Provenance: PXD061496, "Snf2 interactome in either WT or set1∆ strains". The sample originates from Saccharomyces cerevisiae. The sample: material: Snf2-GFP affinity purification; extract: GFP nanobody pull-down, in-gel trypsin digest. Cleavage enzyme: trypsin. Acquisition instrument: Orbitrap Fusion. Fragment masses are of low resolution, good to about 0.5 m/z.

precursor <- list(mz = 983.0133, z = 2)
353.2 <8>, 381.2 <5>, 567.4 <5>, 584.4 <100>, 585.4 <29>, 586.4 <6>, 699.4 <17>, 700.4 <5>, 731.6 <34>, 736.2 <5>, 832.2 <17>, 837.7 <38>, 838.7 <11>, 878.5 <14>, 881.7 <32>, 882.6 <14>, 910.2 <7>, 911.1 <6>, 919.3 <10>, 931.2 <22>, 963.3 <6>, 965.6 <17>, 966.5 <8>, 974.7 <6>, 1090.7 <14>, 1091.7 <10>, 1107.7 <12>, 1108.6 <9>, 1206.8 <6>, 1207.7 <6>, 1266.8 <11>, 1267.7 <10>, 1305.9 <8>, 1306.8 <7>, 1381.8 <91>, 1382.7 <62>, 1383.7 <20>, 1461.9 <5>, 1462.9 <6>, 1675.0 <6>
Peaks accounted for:
584.4 → y6
699.4 → y7
1107.7 → y10
1206.8 → y11
1305.9 → y12
1461.9 → y14
731.6 → y14 2+
837.7 → y16 2+
1266.8 → b11
1381.8 → b12
832.2 → b15 2+
881.7 → b16 2+
910.2 → b17 2+
567.4 → y6-NH3
1090.7 → y10-NH3
585.4 → y6 isotope
700.4 → y7 isotope
1091.7 → y10-NH3 isotope
1108.6 → y10 isotope
1267.7 → b11 isotope
1306.8 → y12 isotope
1382.7 → b12 isotope
Proposed sequence: YQPDGVVVHRDDPALVGK, 99%
Chemical formula: C87H137N25O27
Cleavages seen: 10 of 17
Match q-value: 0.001
Protein: Transcription regulatory protein SNF6 (SNF6, P18888)
Location: 199-216
Protein's organism: Saccharomyces cerevisiae
Neutral mass: 1964.012 Da
Order taken from the database: Y1-Q2, P3-D4, G5-V6, H9-D11, P13-L15